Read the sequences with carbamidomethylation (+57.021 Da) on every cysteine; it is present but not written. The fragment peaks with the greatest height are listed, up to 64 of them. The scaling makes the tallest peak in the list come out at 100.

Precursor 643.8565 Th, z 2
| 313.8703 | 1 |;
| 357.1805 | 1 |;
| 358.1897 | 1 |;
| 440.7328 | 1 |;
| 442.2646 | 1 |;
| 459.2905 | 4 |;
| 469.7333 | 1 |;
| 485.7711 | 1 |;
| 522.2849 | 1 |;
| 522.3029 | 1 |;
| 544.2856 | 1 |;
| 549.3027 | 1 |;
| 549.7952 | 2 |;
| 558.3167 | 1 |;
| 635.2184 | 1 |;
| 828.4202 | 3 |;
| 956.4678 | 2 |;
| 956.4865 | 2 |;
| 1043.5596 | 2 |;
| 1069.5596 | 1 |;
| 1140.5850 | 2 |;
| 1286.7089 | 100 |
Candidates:
- ATAIERADQLAK (strong, 90%)
Calculated monoisotopic mass: 1285.6990 Da
Error: -0.4 ppm
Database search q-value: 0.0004
Measured neutral mass: 1285.698 Da
Ion assignments: prec = 1286.7089; y4 = 459.2905; b8 = 828.4202; b9 = 956.4865; b11 = 1140.5850; b10 = 1069.5596; y4-NH3 = 442.2646; y9²⁺ = 522.3029; y10-NH3²⁺ = 549.3027; b9-H2O²⁺ = 469.7333

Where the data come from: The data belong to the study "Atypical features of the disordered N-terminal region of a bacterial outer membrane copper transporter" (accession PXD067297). The sample was prepared from Caulobacter vibrioides NA1000. Experimental condition: strain: NA1000; medium: PYE. enzyme=trypsin. The instrument in this experiment was timsTOF Pro.